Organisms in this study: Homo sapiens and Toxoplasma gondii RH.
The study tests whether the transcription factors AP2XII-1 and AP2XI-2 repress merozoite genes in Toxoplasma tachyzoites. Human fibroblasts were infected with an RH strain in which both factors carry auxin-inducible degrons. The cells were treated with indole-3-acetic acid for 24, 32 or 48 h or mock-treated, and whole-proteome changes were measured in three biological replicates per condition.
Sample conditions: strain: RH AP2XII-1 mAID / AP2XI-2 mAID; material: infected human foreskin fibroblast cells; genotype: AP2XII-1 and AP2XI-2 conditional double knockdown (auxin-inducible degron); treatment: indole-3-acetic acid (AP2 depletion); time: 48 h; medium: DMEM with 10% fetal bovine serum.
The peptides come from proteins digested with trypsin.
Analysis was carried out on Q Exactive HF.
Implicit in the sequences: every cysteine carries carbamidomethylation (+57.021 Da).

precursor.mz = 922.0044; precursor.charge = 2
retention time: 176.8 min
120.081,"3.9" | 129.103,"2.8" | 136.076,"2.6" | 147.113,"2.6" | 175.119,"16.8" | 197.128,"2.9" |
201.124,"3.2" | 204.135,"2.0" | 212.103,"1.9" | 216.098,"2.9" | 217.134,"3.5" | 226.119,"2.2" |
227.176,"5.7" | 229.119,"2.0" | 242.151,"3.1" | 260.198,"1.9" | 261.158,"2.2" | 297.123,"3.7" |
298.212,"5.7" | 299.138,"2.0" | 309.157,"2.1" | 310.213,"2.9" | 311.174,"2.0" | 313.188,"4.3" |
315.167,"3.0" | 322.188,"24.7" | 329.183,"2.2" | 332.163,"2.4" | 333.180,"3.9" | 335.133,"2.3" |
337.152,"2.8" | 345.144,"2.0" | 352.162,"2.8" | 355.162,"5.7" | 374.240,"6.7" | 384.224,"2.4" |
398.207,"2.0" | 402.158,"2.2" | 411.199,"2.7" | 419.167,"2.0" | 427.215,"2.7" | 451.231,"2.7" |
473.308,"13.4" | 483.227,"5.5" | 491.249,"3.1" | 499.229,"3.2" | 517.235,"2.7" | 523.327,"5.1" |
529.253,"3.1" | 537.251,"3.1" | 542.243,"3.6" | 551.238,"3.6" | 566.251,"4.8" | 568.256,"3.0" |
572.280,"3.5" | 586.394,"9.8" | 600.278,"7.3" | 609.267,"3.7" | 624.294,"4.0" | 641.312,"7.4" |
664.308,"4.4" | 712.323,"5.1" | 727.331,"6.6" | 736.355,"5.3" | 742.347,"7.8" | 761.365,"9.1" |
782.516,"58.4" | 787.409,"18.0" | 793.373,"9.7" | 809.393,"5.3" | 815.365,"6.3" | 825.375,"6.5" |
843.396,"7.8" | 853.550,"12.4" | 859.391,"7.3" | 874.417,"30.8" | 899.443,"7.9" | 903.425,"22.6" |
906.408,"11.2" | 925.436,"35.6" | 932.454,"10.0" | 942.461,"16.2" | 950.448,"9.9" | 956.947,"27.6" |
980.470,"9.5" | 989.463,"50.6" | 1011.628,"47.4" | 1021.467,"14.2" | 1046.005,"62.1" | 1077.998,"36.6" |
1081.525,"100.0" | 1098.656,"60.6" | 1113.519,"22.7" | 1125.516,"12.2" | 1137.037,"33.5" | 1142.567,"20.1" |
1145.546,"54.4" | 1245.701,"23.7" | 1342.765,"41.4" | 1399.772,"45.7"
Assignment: EVSGAGPFSGTAPVIVNLK
How sure: 99%
Close rivals: none
Mass error: +3.0 ppm
Protein match: Uncharacterized protein (BN1205_055370, B9QIL7)
Protein positions: 734-752
Protein's organism: Toxoplasma gondii
Annotated peaks: Imm-F = 120.08, y1-H2O = 129.10, y1 = 147.11, a2 = 201.12, int. SGA = 216.10, int. AGP = 226.12, b2 = 229.12, y2 = 260.20, int. PVI = 310.21, int. VSGA = 315.17, int. PFS = 332.16, b4-H2O = 355.16, y3 = 374.24, y4 = 473.31, b6-H2O = 483.23, int. PVIVN = 523.33, y5 = 586.39, b8-H2O = 727.33, y7 = 782.52, y8 = 853.55, y10 = 1011.63, y11 = 1098.66, y12 = 1245.70, y13 = 1342.77, y14 = 1399.77